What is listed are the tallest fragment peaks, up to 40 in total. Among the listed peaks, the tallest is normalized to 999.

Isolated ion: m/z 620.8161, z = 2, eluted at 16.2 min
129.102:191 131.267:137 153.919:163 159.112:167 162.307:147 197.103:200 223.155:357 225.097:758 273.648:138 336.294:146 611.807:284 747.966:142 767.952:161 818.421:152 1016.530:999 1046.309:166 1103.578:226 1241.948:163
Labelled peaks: y7 (818.421); y9 (1016.530); y10 (1103.578); b2 (225.097); a2 (197.103); precursor-H2O^2 (611.807)
Putative peptide: HSPTVSQVTER [about even]

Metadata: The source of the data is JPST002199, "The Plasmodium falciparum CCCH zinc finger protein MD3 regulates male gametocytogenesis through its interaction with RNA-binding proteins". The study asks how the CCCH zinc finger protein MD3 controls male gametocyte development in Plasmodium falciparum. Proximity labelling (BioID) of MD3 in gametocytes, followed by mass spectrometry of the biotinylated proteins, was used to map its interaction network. BioID proximity labelling in gametocytes, streptavidin enrichment of biotinylated proteins, then LC-MS/MS proteomics. Recorded for this sample: organism: Plasmodium falciparum. The peptides come from proteins digested with trypsin. Fragmentation | HCD.